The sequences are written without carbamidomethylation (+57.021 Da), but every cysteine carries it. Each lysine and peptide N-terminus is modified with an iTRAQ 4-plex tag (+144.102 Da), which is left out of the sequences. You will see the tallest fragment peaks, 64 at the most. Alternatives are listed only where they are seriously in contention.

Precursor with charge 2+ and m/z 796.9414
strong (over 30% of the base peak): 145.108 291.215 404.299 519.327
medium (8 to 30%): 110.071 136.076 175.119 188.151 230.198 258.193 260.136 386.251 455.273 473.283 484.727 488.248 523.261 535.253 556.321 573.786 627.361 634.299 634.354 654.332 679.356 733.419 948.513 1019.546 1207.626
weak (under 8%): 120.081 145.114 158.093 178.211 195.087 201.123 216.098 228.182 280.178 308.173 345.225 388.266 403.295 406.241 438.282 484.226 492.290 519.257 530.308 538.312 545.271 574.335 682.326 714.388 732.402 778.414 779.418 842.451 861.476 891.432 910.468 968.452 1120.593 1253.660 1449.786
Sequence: LQSTASQVDDLK
Confidence: 99%
PTMs: only the fixed ones
Chemical formula: C62[13C]6H117N17[15N]2O24
Theoretical neutral mass: 1591.8661 Da
Precursor error: +1.4 ppm
Matched intensity: 57%
Bonds covered: 11 of 11
From protein: Dynein axonemal heavy chain 17 (Dnah17, Q69Z23)
Measured neutral mass: 1591.868 Da
Order taken from the database: none
Peak annotations: 291.215 y1; 404.299 y2; 519.327 y3; 634.354 y4; 733.419 y5; 861.476 y6; 948.513 y7; 1019.546 y8; 1120.593 y9; 1207.626 y10; 258.193 b1; 386.251 b2; 473.283 b3; 574.335 b4; 732.402 b6; 455.273 b3-H2O; 556.321 b4-H2O; 627.361 b5-H2O; 714.388 b6-H2O; 842.451 b7-H2O; 230.198 a1; 216.098 int QS; 145.108 tag ion

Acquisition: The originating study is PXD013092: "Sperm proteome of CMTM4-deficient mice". Species sampled: Mus musculus. Conditions of this sample: material: sperm; itraq mix: Cmtm4 knockout and wild type. The digest was prepared with trypsin. Acquisition instrument: Q Exactive.